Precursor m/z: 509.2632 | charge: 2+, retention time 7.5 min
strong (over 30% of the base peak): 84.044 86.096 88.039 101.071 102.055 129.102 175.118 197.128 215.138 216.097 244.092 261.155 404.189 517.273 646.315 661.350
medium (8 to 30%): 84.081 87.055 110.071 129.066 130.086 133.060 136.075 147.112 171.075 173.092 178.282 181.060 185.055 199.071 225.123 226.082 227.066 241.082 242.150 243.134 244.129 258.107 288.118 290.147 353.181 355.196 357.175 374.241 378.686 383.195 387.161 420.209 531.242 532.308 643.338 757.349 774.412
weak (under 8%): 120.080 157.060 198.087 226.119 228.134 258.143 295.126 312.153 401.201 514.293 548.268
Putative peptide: NEIEGTLNK (99%)
Chemical formula: C42H72N12O17
Theoretical neutral mass: 1016.5138 Da
Precursor error: -2.0 ppm
Matched intensity: 48%
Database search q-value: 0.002
Observed mass: 1016.512 Da
Termini: one end was not made by the enzyme
Matched peaks: imm(L/I) = 86.096; b2 = 244.092; imm(E-H2O) = 84.044; a2 = 216.097; y6 = 661.350; y1-H2O = 129.102; imm(E) = 102.055; y2 = 261.155; y5 = 532.308; y1 = 147.112; b2-H2O = 226.082; a1 = 87.055; imm(K-NH3) = 84.081; y1-NH3 = 130.086; b2-NH3 = 227.066; b3 = 357.175; y2-NH3 = 244.129; y3 = 374.241; int. EGT = 288.118; y6-H2O = 643.338; y5-NH3++ = 258.143; y5-H2O = 514.293; int. IEGT = 401.201

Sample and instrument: Organism of origin: Homo sapiens. Experimental condition: material: conditioned medium; strain: follower subpopulation. The digest was prepared with trypsin. Fragment spectra were generated by HCD and measured on Thermo Orbitrap Fusion Lumos Tribrid.